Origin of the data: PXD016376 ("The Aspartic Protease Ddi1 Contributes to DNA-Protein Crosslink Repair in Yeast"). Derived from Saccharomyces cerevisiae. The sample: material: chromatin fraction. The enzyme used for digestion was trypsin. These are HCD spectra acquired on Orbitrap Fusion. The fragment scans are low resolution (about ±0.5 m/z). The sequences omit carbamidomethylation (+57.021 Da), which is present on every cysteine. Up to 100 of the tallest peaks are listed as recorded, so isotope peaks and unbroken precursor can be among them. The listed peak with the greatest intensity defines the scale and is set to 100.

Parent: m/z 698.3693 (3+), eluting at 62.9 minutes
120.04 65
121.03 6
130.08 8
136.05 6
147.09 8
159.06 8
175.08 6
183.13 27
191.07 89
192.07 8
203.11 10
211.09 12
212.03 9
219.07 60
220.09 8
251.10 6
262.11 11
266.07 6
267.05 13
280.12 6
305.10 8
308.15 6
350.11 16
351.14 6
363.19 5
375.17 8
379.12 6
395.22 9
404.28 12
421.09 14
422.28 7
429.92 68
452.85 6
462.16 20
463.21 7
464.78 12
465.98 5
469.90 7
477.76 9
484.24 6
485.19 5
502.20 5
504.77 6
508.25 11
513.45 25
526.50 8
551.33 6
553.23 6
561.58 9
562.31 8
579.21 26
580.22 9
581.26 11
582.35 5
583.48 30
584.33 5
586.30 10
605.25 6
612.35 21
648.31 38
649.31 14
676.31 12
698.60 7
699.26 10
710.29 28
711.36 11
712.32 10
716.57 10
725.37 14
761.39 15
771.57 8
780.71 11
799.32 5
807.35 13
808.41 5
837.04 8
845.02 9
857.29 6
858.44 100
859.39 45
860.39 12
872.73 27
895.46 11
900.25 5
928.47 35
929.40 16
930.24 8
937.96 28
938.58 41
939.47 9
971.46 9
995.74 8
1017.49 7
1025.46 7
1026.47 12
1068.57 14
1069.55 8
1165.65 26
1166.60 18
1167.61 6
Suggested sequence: AFMALQHEPPLPIWSLDK
Match confidence: 0.99
Alternative assignments: none close
Modifications: none
Formula: C99H149N23O25S
Calculated monoisotopic mass: 2092.0816 Da
Share of listed intensity explained: 60%
Bond coverage: 16 of 17
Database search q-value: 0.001
From protein: 3-isopropylmalate dehydrogenase (LEU2, P04173)
Measured neutral mass: 2092.086 Da
Stretches of unproven order: A1-F2
Annotated peaks:
mz,ion
147.09,y1
262.11,y2
375.17,y3
462.16,y4
648.31,y5
761.39,y6
858.44,y7
429.92,y7²⁺
971.46,y8
1068.57,y9
1165.65,y10
583.48,y10²⁺
716.57,y12²⁺
780.71,y13²⁺
837.04,y14²⁺
872.73,y15²⁺
937.96,y16²⁺
219.07,b2
350.11,b3
421.09,b4
799.32,b7
928.47,b8
464.78,b8²⁺
1025.46,b9
513.45,b9²⁺
130.08,y1-NH3
807.35,b14-H2O²⁺
191.07,a2
120.04,Imm-F
159.06,Imm-W
463.21,y4 M+1
649.31,y5 M+1
859.39,y7 M+1
929.40,b8 M+1
1069.55,y9 M+1
1166.60,y10 M+1